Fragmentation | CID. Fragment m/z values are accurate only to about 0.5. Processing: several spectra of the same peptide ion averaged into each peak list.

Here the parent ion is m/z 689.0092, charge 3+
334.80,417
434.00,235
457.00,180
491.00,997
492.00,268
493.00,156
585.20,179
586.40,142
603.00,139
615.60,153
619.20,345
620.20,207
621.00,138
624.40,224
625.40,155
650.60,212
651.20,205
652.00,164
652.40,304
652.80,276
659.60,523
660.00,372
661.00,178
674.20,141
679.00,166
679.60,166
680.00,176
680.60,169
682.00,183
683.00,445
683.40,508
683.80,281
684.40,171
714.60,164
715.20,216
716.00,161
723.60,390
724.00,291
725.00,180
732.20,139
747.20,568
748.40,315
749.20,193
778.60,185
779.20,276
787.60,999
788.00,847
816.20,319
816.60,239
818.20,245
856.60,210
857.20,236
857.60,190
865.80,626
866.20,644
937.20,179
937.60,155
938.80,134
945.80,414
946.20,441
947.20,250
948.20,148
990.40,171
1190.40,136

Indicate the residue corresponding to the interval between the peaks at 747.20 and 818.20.
It works out to 71.00, which fits alanine (A) (residue mass 71.04).

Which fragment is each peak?
334.80 y2+ +C[Carbamidomethyl]R, 434.00 y3+ +V, 491.00 y4+ +G, 619.20 y5+ +Q, 747.20 y7+ +GA, 818.20 y8+ +A, 585.20 b5+, 990.40 b8+ +YEL, 624.40 b10++ +QE, 660.00 b11++ +A, 723.60 b13++ +GA, 787.60 b14++ +Q, 816.20 b15++ +G, 866.20 b16++ +V, 946.20 b17++ +C[Carbamidomethyl], 683.00 parent-H2O+++, 492.00 y4+ isotope

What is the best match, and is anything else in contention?
KTQNIYELQEAGAQGVC[Carbamidomethyl]R (99%)